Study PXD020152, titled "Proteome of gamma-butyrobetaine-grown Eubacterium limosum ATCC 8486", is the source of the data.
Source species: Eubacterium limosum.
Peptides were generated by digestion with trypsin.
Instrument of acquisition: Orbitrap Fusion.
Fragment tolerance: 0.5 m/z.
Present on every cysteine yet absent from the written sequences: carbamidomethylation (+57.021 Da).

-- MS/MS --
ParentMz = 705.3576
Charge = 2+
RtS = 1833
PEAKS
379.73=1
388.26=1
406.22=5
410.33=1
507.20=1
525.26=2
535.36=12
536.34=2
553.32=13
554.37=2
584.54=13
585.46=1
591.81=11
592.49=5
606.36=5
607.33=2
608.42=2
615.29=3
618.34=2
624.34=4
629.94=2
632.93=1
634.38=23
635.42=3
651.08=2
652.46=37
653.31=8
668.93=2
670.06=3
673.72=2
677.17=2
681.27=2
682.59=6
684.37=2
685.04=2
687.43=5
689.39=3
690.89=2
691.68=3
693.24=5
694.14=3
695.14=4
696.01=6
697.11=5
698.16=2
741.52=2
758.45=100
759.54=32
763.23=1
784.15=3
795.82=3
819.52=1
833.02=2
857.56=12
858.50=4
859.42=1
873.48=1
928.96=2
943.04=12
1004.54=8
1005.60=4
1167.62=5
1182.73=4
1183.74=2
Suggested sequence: EIYFVPDSNLGR
P(correct): 0.90
Next best: -
Share of listed intensity explained: 68% | Bonds covered: 4 of 11 | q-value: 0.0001 | Residues the ladder does not order: E1-I2, P6-R12
What each peak is:
mz,ion
406.22,b3
535.36,b4-H2O
536.34,b4-H2O M+1
553.32,b4
554.37,b4 M+1
584.54,y10 2+
624.34,a5
634.38,b5-H2O
635.42,b5-H2O M+1
652.46,b5
653.31,b5 M+1
758.45,y7
759.54,y7 M+1
857.56,y8
858.50,y8 M+1
1004.54,y9
1005.60,y9 M+1
1167.62,y10